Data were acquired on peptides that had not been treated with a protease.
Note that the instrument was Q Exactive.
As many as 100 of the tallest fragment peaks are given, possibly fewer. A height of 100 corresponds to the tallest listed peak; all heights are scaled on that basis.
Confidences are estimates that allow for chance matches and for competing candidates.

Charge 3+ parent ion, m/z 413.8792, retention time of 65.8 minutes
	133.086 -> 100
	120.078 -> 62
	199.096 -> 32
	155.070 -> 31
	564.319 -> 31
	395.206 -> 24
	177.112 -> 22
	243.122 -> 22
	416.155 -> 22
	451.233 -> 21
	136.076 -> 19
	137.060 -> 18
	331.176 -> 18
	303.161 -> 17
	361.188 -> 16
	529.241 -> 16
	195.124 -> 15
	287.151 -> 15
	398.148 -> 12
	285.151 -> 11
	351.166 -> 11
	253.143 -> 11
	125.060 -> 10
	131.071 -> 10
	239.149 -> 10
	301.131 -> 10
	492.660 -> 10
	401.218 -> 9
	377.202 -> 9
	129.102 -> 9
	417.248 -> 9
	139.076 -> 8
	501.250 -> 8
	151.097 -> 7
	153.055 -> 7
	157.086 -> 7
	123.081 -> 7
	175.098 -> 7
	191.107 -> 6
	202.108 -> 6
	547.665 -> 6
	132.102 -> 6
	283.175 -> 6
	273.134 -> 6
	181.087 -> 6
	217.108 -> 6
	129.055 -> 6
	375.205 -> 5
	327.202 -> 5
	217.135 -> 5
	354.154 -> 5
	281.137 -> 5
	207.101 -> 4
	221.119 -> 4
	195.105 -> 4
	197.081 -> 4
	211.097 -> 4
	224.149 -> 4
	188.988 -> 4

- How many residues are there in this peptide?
  Length: 9 residues.

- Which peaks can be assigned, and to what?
  y3 +ERF (451.233); y4 +I (564.319); b2 +HY (301.131); b3 +D (416.155); b4 +L (529.241); b6²⁺ +FI (395.206); b3-H2O (398.148); a2 (273.134); a4 (501.250); imm Y (136.076)

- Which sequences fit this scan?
    HYDLFIERF 99%

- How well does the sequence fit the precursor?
  The computed m/z is 413.8767; the error is therefore +5.9 ppm.

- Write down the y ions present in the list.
  y3 and y4.

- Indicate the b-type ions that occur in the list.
  b2, b3, b4 and b6.

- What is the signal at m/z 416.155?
  The m/z 416.155 peak is b3, meaning the first 3 residues (HYD), charge 1+.